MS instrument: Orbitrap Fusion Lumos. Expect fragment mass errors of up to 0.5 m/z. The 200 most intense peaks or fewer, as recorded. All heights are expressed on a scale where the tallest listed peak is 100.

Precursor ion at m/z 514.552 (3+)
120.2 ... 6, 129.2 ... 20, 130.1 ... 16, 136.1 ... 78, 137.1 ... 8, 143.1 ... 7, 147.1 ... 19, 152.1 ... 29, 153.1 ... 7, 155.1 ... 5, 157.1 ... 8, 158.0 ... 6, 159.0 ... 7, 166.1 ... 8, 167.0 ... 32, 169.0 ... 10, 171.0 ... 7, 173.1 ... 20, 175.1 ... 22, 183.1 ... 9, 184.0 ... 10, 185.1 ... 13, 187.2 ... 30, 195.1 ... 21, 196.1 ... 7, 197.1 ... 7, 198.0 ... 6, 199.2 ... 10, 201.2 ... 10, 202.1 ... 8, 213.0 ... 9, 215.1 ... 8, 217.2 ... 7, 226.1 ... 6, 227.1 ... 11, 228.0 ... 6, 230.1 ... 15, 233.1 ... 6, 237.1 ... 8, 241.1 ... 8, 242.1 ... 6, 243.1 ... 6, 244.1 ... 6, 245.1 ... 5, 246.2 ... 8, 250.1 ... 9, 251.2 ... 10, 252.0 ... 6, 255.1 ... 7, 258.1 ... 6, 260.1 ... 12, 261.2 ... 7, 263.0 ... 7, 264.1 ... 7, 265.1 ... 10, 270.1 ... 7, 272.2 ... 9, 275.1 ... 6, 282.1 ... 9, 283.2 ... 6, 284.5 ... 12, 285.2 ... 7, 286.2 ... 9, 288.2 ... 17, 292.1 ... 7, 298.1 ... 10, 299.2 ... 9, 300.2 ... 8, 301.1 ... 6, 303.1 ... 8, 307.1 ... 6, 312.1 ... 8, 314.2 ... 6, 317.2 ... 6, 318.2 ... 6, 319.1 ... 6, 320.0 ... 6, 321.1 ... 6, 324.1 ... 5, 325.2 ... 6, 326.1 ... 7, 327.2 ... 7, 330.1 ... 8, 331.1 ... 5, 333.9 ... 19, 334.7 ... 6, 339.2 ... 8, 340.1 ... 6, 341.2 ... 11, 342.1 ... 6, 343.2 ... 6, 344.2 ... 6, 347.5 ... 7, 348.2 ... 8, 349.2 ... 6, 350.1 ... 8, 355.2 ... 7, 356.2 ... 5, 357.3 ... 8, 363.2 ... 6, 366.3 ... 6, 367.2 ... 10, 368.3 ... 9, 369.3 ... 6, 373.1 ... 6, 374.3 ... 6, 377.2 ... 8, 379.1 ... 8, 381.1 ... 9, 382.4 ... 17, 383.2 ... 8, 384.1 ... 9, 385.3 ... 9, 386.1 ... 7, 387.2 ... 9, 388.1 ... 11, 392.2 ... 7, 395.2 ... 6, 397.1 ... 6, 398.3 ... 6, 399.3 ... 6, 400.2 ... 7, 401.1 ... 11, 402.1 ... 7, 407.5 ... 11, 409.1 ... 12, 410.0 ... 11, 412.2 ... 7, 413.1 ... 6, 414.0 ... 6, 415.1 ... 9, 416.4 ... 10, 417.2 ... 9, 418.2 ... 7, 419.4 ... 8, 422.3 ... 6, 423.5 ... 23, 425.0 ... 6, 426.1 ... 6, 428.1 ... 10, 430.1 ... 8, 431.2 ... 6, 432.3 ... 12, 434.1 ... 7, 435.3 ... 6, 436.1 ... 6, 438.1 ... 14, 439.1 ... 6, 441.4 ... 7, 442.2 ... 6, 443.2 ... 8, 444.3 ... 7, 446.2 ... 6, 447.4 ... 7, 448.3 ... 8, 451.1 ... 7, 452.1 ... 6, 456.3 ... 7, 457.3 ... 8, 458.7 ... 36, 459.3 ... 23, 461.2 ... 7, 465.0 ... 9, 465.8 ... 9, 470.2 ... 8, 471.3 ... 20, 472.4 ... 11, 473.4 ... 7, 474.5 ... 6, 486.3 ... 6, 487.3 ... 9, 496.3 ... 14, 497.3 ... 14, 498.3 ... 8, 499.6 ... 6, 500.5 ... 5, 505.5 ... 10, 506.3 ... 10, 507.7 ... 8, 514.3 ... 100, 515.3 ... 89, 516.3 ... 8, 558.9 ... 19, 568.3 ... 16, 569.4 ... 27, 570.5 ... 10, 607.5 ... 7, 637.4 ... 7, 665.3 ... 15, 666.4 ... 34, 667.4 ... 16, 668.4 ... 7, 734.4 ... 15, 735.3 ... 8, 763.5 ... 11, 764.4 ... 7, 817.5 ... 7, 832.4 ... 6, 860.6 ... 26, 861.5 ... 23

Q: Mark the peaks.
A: y1 = 175.1, b2 = 230.1, y2 = 246.2, b3 = 317.2, b4 = 430.1, y4 = 471.3, y5 = 568.3, y7 = 832.4

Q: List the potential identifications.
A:
#1 NDSIVT[+79.9663]PS[+79.9663]PPQAR: 95%